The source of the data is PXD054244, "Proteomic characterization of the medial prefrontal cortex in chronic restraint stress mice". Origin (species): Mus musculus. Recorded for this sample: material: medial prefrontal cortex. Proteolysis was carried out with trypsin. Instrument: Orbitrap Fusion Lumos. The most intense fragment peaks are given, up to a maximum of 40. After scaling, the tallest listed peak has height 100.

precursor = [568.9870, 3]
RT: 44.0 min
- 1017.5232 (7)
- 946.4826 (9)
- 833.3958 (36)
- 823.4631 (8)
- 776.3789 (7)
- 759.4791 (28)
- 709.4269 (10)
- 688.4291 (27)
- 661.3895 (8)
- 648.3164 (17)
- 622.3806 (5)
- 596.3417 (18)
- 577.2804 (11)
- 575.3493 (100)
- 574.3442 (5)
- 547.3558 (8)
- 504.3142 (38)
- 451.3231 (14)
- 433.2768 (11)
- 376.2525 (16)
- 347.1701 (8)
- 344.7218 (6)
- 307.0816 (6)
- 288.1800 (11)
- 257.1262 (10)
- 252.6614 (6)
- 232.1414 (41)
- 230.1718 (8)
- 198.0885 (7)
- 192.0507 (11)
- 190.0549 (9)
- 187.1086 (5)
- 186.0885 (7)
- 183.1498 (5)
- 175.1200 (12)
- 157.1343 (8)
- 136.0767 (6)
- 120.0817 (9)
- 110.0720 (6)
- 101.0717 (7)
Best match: [TMTpro]-AQAIAIGQAMVDGR
Reliability: secure, 99%
Theoretical neutral mass: 1703.9313 Da
Mass error: +4.6 ppm
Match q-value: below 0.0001
Protein match: 1-phosphatidylinositol 3-phosphate 5-kinase (Pikfyve, Q9Z1T6)
Residues: 404-417
Labelled peaks: 101.0717 Imm-Q | 175.1200 y1 | 186.0885 internal GQ | 232.1414 y2 | 257.1262 internal GQA | 347.1701 y3 | 376.2525 b1 | 504.3142 b2 | 547.3558 a3 | 575.3493 b3 | 577.2804 y5 | 648.3164 y6 | 688.4291 b4 | 759.4791 b5 | 776.3789 y7 | 833.3958 y8 | 946.4826 y9 | 1017.5232 y10